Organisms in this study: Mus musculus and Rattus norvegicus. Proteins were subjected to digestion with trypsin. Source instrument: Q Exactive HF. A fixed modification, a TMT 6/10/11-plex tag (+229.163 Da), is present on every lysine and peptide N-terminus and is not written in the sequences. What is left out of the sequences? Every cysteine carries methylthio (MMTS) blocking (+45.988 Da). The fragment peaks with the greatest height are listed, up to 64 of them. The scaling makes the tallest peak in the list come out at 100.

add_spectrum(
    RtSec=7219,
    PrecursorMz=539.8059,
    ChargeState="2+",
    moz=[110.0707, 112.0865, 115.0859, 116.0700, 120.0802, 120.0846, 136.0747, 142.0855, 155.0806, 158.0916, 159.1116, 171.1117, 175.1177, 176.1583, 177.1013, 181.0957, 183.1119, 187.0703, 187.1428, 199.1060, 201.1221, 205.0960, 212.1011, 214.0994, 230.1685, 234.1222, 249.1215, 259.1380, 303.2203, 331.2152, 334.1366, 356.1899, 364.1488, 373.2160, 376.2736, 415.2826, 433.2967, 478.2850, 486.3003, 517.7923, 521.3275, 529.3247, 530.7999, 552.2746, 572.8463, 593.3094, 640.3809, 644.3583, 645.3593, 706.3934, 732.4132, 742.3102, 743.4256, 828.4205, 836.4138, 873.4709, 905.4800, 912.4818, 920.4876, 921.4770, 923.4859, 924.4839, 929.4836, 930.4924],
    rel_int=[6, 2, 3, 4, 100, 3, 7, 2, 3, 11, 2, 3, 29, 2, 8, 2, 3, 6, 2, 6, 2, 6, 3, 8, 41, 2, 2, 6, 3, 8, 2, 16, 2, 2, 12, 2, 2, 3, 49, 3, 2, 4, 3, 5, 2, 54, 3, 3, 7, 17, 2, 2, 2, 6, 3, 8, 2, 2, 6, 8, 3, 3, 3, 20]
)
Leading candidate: TFDLPTR
Assignment confidence: 0.99
PTMs: only the fixed ones
Calculated mass: 1077.6021 Da
Mass error: -4.5 ppm
Order not fixed by the main ion series: P5-T6
Annotation:
imm(R-NH3)	112.0865
imm(F)	120.0802
y1-NH3	158.0916
internal PT-CO	171.1117
y1	175.1177
internal PT-H2O	181.0957
internal PT	199.1060
tag ion	230.1685
y2-NH3	259.1380
a1	303.2203
b1	331.2152
y3-NH3	356.1899
y3	373.2160
b2	478.2850
y4	486.3003
precursor-H2O²⁺	530.7999
b3	593.3094
b4	706.3934